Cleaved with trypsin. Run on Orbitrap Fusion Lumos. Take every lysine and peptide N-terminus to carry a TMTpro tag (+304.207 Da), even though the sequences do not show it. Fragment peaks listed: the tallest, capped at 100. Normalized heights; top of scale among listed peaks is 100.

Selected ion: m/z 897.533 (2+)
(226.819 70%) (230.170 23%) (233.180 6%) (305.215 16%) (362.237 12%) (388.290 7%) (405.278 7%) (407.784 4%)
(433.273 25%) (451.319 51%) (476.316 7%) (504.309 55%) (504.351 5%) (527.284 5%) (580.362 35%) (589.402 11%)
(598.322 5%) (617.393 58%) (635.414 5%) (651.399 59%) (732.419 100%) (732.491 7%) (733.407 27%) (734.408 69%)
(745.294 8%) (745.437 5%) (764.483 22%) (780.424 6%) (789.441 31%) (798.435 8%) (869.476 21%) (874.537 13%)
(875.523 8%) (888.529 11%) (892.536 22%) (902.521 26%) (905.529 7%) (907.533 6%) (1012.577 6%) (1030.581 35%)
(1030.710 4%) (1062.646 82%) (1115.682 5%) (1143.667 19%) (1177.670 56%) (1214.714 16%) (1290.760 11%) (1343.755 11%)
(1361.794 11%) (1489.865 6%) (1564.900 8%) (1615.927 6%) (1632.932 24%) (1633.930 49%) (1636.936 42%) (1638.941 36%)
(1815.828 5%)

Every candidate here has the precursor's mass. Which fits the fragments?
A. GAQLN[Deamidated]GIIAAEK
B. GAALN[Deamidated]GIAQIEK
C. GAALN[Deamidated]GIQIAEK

The answer is C. Tally of matched b and y ions: 10 for A, 16 for B and 20 for C.

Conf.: very high, 99%
Peak labels: 732.419 -> b5 | 1062.646 -> y7 | 651.399 -> y3 | 617.393 -> b4 | 1177.670 -> y8 | 504.309 -> b3 | 451.319 -> y1 | 580.362 -> y2 | 1030.581 -> b8 | 789.441 -> b6 | 902.521 -> b7 | 433.273 -> b2 | 764.483 -> y4 | 892.536 -> y5 | 1143.667 -> b9 | 1214.714 -> b10 | 305.215 -> intact tag | 874.537 -> y5-H2O | 362.237 -> b1 | 589.402 -> a4 | 1290.760 -> y9 | 1343.755 -> b11 | 888.529 -> p-H2O++ | 1361.794 -> y10 | 405.278 -> a2 | 476.316 -> a3 | 1012.577 -> b8-H2O